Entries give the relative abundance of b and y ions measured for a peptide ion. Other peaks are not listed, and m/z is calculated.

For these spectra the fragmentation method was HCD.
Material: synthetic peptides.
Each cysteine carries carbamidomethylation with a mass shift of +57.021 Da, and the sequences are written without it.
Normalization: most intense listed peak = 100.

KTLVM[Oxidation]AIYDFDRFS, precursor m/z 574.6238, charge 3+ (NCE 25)
106.050 7 y1
253.118 5 y2
295.173 33 b5++
330.691 25 b6++
336.161 9 y5++
343.234 2 b3
387.233 15 b7++
393.674 4 y6++
409.219 7 y3
442.302 12 b4
468.765 4 b8++
475.206 28 y7++
524.246 26 y4
526.278 5 b9++
531.748 2 y8++
589.338 20 b5
640.784 1 y10++
660.375 100 b6
671.315 48 y5
735.376 8 b12++
773.459 57 b7
786.342 65 y6
808.911 6 b13++
936.522 4 b8
949.405 98 y7
1051.549 7 b9
1062.489 2 y8
1133.526 1 y9

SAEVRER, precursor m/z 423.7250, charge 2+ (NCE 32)
159.076 65 b2
175.119 73 y1
280.169 100 y4++
288.119 25 b3
304.162 18 y2
344.690 13 y5++
380.209 18 y6++
460.263 7 y3
543.289 28 b5
559.331 3 y4
672.331 41 b6
688.374 10 y5

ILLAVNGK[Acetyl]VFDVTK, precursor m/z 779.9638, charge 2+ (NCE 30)
147.113 10 y1
227.175 100 b2
248.160 27 y2
340.259 36 b3
347.229 11 y3
411.297 24 b4
462.256 17 y4
510.365 4 b5
574.819 4 y10++
609.324 33 y5
610.338 3 y11++
666.880 5 y12++
708.393 21 y6
878.498 5 y7
935.520 37 y8
1049.563 94 y9
1148.631 65 y10
1219.668 53 y11
1332.752 36 y12

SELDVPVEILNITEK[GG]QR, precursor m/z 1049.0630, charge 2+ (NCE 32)
175.119 3 y1
217.082 30 b2
303.178 2 y2
330.166 10 b3
445.193 42 b4
544.261 8 b5
545.315 7 y3
641.314 3 b6
674.358 6 y4
740.383 1 b7
775.406 21 y5
777.436 14 y12++
826.970 2 y13++
869.425 2 b8
888.490 9 y6
982.509 1 b9
1002.533 28 y7
1115.617 28 y8
1228.701 17 y9
1357.743 16 y10
1456.812 5 y11
1553.865 100 y12
1652.933 2 y13
1767.960 2 y14

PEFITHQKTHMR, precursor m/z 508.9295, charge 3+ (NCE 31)
175.119 19 y1
227.103 41 b2
306.159 6 y2
374.171 14 b3
400.713 6 y6++
427.214 8 b7++
443.218 10 y3
469.243 22 y7++
487.255 5 b4
519.767 36 y8++
541.785 2 b9++
544.266 28 y4
576.309 25 y9++
588.303 4 b5
649.843 100 y10++
672.361 27 y5
675.835 2 b11++
714.364 75 y11++
725.362 5 b6
800.420 30 y6
937.478 11 y7
1038.526 11 y8